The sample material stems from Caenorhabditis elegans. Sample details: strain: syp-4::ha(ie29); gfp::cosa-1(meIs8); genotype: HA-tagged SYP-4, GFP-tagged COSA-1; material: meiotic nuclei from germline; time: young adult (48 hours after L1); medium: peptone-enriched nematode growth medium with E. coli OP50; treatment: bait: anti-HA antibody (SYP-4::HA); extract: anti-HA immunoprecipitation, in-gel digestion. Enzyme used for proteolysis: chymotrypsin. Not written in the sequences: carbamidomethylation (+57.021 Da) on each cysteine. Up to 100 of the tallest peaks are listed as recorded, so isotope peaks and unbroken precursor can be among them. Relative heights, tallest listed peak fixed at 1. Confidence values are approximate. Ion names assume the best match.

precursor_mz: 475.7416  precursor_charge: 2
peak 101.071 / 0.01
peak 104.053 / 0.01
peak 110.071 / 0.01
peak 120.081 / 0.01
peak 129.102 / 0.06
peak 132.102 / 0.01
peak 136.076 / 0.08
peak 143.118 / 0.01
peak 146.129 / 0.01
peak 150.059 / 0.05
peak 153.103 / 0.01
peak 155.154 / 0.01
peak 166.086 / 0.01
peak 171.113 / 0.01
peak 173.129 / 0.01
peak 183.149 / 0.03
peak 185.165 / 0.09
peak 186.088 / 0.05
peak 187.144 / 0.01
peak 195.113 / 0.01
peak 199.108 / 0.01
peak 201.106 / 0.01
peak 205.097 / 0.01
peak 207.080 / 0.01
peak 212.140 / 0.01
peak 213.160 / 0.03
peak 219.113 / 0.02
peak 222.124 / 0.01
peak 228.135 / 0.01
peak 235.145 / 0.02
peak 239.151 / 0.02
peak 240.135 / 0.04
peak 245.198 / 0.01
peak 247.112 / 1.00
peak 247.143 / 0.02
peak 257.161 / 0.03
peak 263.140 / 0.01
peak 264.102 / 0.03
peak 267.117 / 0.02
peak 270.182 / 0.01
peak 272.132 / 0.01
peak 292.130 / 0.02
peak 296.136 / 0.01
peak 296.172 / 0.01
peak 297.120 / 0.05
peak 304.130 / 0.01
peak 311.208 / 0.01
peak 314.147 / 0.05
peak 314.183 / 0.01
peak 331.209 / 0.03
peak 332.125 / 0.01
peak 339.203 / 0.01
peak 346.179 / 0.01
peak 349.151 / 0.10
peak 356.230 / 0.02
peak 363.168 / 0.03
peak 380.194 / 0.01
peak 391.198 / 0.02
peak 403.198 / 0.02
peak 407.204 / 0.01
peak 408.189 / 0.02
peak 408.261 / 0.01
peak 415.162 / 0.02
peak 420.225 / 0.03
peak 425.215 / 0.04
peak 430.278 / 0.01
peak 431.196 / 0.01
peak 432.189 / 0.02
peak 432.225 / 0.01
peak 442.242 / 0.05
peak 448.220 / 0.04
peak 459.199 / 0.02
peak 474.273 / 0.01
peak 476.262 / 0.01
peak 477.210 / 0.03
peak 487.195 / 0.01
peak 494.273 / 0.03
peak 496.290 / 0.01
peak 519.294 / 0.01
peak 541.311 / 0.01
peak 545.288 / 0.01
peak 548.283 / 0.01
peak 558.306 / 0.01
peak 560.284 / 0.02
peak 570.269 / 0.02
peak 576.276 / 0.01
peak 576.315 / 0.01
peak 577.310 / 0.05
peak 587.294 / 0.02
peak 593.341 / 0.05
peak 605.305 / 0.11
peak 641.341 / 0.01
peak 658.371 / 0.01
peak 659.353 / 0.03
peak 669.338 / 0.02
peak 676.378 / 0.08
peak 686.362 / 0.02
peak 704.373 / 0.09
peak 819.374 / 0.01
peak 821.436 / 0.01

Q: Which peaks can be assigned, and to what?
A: 150.059 (y1), 247.112 (y2), 346.179 (y3), 257.161 (b2), 314.183 (b3), 442.242 (b4), 605.305 (b5), 704.373 (b6), 239.151 (b2-H2O), 240.135 (b2-NH3), 296.172 (b3-H2O), 425.215 (b4-NH3), 587.294 (b5-H2O), 686.362 (b6-H2O), 577.310 (a5), 676.378 (a6), 186.088 (int QG), 235.145 (int YV-CO), 263.140 (int YV), 292.130 (int QY), 314.147 (int QGQ), 349.151 (int GQY), 391.198 (int QYV), 448.220 (int GQYV), 477.210 (int QGQY), 101.071 (Imm-Q), 104.053 (Imm-M), 136.076 (Imm-Y)

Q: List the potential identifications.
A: KQGQYVPM 0.99

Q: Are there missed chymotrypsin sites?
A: 1, on the C-terminal side of Y5.

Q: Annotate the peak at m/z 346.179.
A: The peak at m/z 346.179 belongs to y3, i.e. the last 3 residues (VPM), charge 1+.

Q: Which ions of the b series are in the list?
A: b2, b3, b4, b5 and b6.

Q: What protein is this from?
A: ATP synthase subunit alpha, mitochondrial (atp-1, Q9XXK1), residues 457 to 464.